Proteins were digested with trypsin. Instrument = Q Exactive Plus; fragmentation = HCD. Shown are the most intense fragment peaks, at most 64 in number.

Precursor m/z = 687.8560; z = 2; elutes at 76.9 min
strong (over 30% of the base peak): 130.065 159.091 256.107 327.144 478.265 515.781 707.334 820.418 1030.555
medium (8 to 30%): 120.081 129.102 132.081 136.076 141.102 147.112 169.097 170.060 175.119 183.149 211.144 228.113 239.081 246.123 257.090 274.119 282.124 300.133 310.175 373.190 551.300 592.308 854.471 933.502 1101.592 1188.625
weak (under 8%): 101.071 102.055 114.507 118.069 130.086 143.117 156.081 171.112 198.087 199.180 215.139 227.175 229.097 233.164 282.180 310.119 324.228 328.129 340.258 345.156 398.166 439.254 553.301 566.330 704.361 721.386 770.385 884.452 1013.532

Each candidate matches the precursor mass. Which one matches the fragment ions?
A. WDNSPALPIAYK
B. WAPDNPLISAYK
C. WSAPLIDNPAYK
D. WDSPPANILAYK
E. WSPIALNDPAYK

C: WSAPLIDNPAYK. The b and y ions that match come to 3 for A, 3 for B, 14 for C, 3 for D and 9 for E.

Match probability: 99%
Ions assigned:
129.102 → y1-H2O
130.086 → y1-NH3
136.076 → Imm-Y
141.102 → int. AP-CO
147.112 → y1
159.091 → Imm-W
169.097 → int. AP
183.149 → int. PL-CO
199.180 → int. LI-CO
211.144 → int. PL
227.175 → int. LI
246.123 → a2
256.107 → b2-H2O
274.119 → b2
282.180 → int. APL
310.175 → y2
324.228 → int. PLI
327.144 → b3-H2O
345.156 → b3
398.166 → int. DNPA
439.254 → int. PLID
478.265 → y4
515.781 → y9²⁺
551.300 → y10²⁺
553.301 → int. PLIDN
592.308 → y5
707.334 → y6
820.418 → y7
933.502 → y8
1013.532 → y9-NH3
1030.555 → y9
1101.592 → y10
1188.625 → y11